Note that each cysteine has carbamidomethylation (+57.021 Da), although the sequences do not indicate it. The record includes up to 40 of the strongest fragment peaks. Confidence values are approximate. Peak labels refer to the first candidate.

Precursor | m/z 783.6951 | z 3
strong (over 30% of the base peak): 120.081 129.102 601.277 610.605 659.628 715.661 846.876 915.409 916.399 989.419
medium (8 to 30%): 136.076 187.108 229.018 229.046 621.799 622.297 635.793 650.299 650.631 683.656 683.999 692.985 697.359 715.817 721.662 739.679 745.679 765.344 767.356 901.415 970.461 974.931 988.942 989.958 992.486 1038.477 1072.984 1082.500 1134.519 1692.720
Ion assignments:
  120.081 immonium F
  136.076 immonium Y
  187.108 y2
  635.793 b11++
  697.359 b6
  715.817 b12++
  765.344 b13++
  846.876 b14++
  915.409 b15++
  970.461 b9
  988.942 b16++
  1038.477 b17++
  1072.984 b18-H2O++
Match: KPRAEDSGEYHCVYHFVSAP
Certainty: 0.99
Competing matches: none in contention
Modified residues: only the fixed ones; Molecular formula: C104H149N29O32S; Calculated mass: 2348.0644 Da; Intensity explained: 38%; Precursor neutral mass: 2348.063 Da; Order not fixed by the main ion series: K1-D6, S7-E9, Y10-H11, A19-P20

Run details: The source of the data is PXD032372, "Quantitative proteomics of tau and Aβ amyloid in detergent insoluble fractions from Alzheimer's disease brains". Sample: Homo sapiens. Sample conditions: material: frontal cortex; clinical group: Alzheimer's disease. enzyme=Lys-N. Fragment spectra were generated by HCD and measured on Orbitrap Eclipse.